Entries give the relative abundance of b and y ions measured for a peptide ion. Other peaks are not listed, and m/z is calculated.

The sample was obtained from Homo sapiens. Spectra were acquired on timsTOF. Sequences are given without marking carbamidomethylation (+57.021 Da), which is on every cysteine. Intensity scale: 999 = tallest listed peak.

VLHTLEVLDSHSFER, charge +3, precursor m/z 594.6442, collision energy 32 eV
    350.219[522] "b3+"
    381.680[748] "y6++"
    451.230[496] "y3+"
    538.262[999] "y4+"
    545.270[644] "y9++"
    609.791[516] "y10++"
    666.333[748] "y11++"
    666.351[979] "b12++"
    675.321[445] "y5+"
    693.393[458] "b6+"
    762.353[625] "y6+"
    792.461[122] "b7+"
    877.380[651] "y7+"
    905.545[438] "b8+"
    990.464[451] "y8+"
    1089.532[303] "y9+"
    1107.604[58] "b10+"
    1218.575[316] "y10+"
    1331.659[219] "y11+"

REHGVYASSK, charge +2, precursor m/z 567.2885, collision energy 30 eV
    321.177[999] "y3+"
    392.214[989] "y4+"
    423.210[524] "b3+"
    480.231[689] "b4+"
    555.277[543] "y5+"
    579.300[466] "b5+"
    813.400[456] "b7+"
    900.432[727] "b8+"

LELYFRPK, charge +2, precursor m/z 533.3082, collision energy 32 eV
    243.134[579] "b2+"
    356.218[680] "b3+"
    400.267[411] "y3+"
    547.335[999] "y4+"
    710.398[470] "y5+"
    823.482[932] "y6+"
    952.525[277] "y7+"

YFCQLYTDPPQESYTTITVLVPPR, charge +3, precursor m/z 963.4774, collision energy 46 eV
    272.172[701] "y2+"
    311.139[451] "b2+"
    369.224[597] "y3+"
    468.293[569] "y4+"
    471.170[312] "b3+"
    581.377[999] "y5+"
    599.228[396] "b4+"
    680.445[194] "y6+"
    712.312[930] "b5+"
    738.409[750] "y13++"
    781.493[285] "y7+"
    850.965[534] "y15++"
    875.376[298] "b6+"
    894.577[590] "y8+"
    899.491[673] "y16++"
    976.423[166] "b7+"
    995.625[375] "y9+"
    1091.450[486] "b8+"
    1096.672[396] "y10+"
    1259.736[83] "y11+"
    1346.768[153] "y12+"
    1475.810[347] "y13+"

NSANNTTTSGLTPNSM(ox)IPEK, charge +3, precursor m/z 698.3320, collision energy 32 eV
    373.208[999] "y3+"
    466.231[454] "y8++"
    486.292[458] "y4+"
    804.348[545] "b8+"
    931.455[133] "y8+"
    989.973[234] "y19++"
    1145.587[215] "y10+"

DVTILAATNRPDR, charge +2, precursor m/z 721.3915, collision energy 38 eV
    215.103[999] "b2+"
    316.150[706] "b3+"
    429.234[727] "b4+"
    542.318[576] "b5+"
    657.343[945] "y5+"
    758.390[640] "y6+"
    829.427[500] "y7+"
    1013.549[98] "y9+"
    1267.664[358] "b12+"

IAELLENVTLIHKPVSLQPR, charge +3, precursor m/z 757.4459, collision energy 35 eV
    314.171[840] "b3+"
    427.255[426] "b4+"
    513.314[64] "y4+"
    531.314[433] "y9++"
    540.339[649] "b5+"
    587.856[592] "y10++"
    600.346[579] "y5+"
    644.398[369] "y11++"
    669.382[299] "b6+"
    694.922[617] "y12++"
    699.415[369] "y6+"
    744.456[369] "y13++"
    783.425[70] "b7+"
    796.468[999] "y7+"
    801.478[681] "y14++"
    865.999[942] "y15++"
    882.493[344] "b8+"
    922.541[267] "y16++"
    924.562[509] "y8+"
    979.083[401] "y17++"
    1043.605[312] "y18++"
    1048.609[420] "b19++"
    1061.621[363] "y9+"
    1079.123[541] "y19++"
    1287.790[57] "y11+"